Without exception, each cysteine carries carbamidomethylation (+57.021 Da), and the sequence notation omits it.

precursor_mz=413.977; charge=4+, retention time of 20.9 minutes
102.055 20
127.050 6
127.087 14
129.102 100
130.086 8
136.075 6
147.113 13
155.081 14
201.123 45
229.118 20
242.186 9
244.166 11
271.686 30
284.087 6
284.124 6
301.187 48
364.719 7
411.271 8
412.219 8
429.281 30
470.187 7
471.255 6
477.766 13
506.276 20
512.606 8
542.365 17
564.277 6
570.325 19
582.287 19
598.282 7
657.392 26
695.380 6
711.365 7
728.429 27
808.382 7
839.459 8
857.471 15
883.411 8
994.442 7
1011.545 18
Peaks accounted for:
129.102	y1-H2O
301.187	y3
201.123	a2
271.686	y5²⁺
429.281	y4
728.429	y7
657.392	y6
506.276	y10²⁺
229.118	b2
102.055	imm E
570.325	y11²⁺
1011.545	y10
542.365	y5
857.471	y8
127.087	GP-CO internal
155.081	GP internal
147.113	y1
477.766	y9²⁺
244.166	y2
242.186	LK internal
839.459	y8-H2O
411.271	y4-H2O
130.086	y1-NH3
412.219	KGPE internal
364.719	y7²⁺
284.124	GPE internal
First choice: VEGDLKGPEADIKGPK
Chance of being right: 99%
Modified residues: none
Formula: C72H121N19O25
Monoisotopic mass: 1651.8781 Da
Matched intensity: 84%
Bond coverage: 12 of 15
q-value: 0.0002
Residues whose order the peaks leave open: V1-E2, G3-L5

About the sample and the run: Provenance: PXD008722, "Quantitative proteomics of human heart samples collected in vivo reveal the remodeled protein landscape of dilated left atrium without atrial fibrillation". Sampled organism(s): Homo sapiens. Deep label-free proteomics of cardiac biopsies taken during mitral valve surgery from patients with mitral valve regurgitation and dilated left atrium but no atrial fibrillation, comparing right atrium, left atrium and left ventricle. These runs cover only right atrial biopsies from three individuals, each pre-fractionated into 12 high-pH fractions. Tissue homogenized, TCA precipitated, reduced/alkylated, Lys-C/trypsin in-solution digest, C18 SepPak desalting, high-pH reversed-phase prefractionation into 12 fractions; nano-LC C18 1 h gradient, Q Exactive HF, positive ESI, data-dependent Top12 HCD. Recorded for this sample: material: right atrium biopsy; clinical group: mitral valve regurgitation; fraction: 6. The protease here was trypsin. Fragmentation = HCD.